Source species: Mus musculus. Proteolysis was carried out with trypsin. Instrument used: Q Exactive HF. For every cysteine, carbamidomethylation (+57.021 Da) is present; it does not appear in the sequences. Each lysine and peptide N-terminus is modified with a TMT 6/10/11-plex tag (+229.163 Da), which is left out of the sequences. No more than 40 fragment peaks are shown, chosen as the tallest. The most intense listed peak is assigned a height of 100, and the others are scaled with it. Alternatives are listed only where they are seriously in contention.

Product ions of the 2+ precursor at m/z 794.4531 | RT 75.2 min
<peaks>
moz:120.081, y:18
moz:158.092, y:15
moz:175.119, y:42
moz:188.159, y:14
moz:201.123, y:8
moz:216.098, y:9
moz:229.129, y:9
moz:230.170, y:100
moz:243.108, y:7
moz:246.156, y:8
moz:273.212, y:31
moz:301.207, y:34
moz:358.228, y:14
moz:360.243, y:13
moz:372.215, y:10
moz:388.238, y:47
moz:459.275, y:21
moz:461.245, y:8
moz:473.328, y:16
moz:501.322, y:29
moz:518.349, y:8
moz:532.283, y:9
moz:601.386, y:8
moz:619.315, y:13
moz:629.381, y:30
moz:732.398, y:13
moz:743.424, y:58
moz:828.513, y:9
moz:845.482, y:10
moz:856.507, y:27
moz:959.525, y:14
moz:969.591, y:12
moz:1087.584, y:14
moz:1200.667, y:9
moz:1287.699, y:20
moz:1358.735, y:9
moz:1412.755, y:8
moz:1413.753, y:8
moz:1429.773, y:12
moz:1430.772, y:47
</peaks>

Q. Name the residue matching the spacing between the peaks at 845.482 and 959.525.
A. The gap is 114.043, which matches asparagine (N), residue mass 114.043.

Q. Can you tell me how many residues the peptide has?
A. Peptide length = 13 residues.

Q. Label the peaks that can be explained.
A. {"y1-NH3": 158.092, "y1": 175.119, "int SL": 201.123, "int SQ": 216.098, "y2-NH3": 229.129, "intact tag": 230.170, "int QN": 243.108, "y2": 246.156, "a1": 273.212, "b1": 301.207, "a2": 360.243, "b2": 388.238, "y4": 461.245, "a3": 473.328, "b3": 501.322, "y5": 532.283, "a4": 601.386, "y6": 619.315, "b4": 629.381, "y7": 732.398, "b5": 743.424, "a6": 828.513, "y8": 845.482, "b6": 856.507, "y9": 959.525, "b7": 969.591, "y10": 1087.584, "y11": 1200.667, "y12": 1287.699}

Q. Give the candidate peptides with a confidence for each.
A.
* ASLQNLLSASQAR [0.99]

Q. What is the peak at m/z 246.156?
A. You are looking at y2 at m/z 246.156, which corresponds to the last 2 residues (AR), charge 1+.

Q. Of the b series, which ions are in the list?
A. b1, b2, b3, b4, b5, b6 and b7.